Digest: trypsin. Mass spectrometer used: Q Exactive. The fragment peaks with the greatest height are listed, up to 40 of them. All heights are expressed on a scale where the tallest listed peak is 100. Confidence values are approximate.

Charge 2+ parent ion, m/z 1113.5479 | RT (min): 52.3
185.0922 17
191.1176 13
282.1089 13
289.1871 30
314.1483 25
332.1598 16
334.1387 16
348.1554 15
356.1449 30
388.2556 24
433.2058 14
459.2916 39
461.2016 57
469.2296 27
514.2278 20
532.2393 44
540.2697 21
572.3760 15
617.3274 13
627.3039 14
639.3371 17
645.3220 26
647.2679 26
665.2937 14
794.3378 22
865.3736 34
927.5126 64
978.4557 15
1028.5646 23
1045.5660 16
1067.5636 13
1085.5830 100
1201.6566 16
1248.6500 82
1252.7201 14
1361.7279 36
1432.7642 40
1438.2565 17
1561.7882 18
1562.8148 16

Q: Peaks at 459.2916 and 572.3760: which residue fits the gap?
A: Gap of 113.0844 observed, consistent with residue mass 113.0841 for leucine or isoleucine (L/I).

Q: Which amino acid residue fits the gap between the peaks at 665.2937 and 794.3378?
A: Here the gap is 129.0441, a match for glutamate (E) with its residue mass of 129.0426.

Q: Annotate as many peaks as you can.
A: y3 +AAK = 289.1871 | y4 +V = 388.2556 | y5 +A = 459.2916 | y6 +I = 572.3760 | y9 +PEE = 927.5126 | y10 +T = 1028.5646 | y11 +G = 1085.5830 | y12 +Y = 1248.6500 | y13 +L = 1361.7279 | y14 +A = 1432.7642 | b3 +AFD = 334.1387 | b6 +PSF = 665.2937 | b7 +E = 794.3378 | b8 +A = 865.3736 | b9 +L = 978.4557 | y11-H2O = 1067.5636 | a2 = 191.1176 | internal PS = 185.0922 | internal PSF-H2O = 314.1483 | internal PSF = 332.1598 | internal FEA = 348.1554 | internal PEE = 356.1449 | internal PSFE = 461.2016 | internal PEEI = 469.2296 | internal PSFEA = 532.2393 | internal PEEIA = 540.2697 | internal PEEIAV = 639.3371 | internal PSFEAL = 645.3220

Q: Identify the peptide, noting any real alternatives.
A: {"AFDPSFEALYGTPEEIAVAAK": "99%"}

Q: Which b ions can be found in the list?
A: b3, b6, b7, b8 and b9.

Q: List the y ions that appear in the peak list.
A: y3, y4, y5, y6, y9, y10, y11, y12, y13 and y14.

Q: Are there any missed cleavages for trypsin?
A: There are none.

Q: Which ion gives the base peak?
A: m/z: 1085.5830 | Ion: y11 | Description: the last 11 residues (GTPEEIAVAAK), charge 1+